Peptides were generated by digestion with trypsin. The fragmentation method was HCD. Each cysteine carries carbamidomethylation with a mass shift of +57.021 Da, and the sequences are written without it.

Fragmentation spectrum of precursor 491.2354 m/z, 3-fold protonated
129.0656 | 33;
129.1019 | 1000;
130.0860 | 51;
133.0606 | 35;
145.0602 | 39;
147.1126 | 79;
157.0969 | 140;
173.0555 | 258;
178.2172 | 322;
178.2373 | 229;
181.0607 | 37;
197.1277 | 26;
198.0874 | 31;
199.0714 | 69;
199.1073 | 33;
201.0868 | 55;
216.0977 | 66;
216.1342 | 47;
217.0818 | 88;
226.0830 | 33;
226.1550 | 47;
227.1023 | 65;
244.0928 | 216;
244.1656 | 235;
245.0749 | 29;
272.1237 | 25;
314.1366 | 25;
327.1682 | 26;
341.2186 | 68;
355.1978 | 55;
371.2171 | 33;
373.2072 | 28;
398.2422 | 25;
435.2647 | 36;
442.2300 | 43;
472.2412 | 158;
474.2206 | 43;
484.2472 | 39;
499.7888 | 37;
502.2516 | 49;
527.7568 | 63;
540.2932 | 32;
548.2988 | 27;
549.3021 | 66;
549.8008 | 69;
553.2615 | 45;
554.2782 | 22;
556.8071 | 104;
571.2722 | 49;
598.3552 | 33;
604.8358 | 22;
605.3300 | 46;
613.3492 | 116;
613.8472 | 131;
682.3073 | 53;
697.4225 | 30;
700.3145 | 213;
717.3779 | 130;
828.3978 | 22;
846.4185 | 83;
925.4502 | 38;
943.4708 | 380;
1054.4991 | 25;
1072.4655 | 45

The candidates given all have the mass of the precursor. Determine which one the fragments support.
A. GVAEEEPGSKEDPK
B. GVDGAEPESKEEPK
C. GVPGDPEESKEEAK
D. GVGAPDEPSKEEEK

Candidate B, GVDGAEPESKEEPK.

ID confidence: confident
Peak labels:
mz,ion
129.0656,internal GA
129.1019,a2
130.0860,y1-NH3
145.0602,internal DG-CO
147.1126,y1
157.0969,b2
173.0555,internal DG
199.0714,internal ES-H2O
199.1073,internal EP-CO
201.0868,internal AE
216.1342,internal SK
217.0818,internal ES
226.1550,y2-H2O
227.1023,internal EP
244.0928,internal DGA
244.1656,y2
272.1237,b3
314.1366,internal PES
355.1978,y3-H2O
373.2072,y3
442.2300,internal PESK
472.2412,y8++
474.2206,internal ESKE
502.2516,y4
527.7568,y9-H2O++
571.2722,internal PESKE
700.3145,internal PESKEE
717.3779,y6
846.4185,y7
943.4708,y8
1054.4991,y9-H2O